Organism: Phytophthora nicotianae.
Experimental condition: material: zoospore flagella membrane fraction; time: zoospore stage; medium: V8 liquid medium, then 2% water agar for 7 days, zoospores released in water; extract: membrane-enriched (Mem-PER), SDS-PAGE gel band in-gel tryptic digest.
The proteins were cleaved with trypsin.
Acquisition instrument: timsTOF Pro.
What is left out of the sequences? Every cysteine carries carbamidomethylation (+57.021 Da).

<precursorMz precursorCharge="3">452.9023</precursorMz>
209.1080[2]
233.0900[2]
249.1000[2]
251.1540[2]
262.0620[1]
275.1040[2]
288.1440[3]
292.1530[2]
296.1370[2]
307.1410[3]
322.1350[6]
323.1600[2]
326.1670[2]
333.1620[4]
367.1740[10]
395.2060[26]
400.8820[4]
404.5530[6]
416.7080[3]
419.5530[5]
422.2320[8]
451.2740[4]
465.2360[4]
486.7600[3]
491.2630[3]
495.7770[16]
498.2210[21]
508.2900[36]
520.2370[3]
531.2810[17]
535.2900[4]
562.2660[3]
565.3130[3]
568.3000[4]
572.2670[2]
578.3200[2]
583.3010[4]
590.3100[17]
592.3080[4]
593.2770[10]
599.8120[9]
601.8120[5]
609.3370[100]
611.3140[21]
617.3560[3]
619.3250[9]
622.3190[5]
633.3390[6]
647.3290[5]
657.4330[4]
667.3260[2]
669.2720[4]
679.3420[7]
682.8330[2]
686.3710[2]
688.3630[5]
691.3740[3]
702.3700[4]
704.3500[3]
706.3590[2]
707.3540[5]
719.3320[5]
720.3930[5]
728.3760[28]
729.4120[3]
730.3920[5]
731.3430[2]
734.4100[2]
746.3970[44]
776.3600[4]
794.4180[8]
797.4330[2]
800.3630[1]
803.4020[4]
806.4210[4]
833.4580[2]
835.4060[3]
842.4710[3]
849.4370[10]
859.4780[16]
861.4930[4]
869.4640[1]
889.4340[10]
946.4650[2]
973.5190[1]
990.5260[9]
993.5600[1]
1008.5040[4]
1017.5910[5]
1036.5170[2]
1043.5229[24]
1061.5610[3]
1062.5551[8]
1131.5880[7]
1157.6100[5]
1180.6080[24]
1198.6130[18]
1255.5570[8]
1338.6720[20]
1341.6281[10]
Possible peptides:
1. TGHAMLHTLYGR, 0.99
PTMs: none; Formula: C59H93N19O16S; Precursor mass error: +6.1 ppm; Explained intensity: 45%; Bond coverage: 8 of 11
Marked peaks: 296.1370 b3 | 367.1740 b4 | 395.2060 y3 | 486.7600 y8-H2O++ | 491.2630 y4-NH3 | 498.2210 b5 | 508.2900 y4 | 531.2810 y9++ | 592.3080 y5-NH3 | 599.8120 y10++ | 609.3370 y5 | 619.3250 y11-H2O++ | 746.3970 y6 | 859.4780 y7 | 990.5260 y8 | 1061.5610 y9 | 1180.6080 y10-H2O | 1198.6130 y10